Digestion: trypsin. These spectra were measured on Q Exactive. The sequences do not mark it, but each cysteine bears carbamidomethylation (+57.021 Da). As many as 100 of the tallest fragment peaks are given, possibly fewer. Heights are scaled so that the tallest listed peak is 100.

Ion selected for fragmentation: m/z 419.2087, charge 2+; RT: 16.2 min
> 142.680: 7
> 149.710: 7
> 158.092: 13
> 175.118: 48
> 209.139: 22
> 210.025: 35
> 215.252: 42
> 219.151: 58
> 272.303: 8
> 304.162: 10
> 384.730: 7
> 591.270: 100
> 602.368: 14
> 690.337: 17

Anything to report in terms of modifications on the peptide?
No, none.

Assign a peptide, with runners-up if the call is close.
FVGETER
Reliability: 99%

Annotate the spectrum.
158.092: y1-NH3, 175.118: y1, 219.151: a2, 304.162: b3, 591.270: y5, 690.337: y6

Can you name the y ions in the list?
y1, y5 and y6.

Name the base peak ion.
Identity of m/z 591.270: y5 - the last 5 residues (GETER), charge 1+.

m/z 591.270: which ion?
What appears at m/z 591.270 is y5, namely the last 5 residues (GETER), charge 1+.

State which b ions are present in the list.
b3.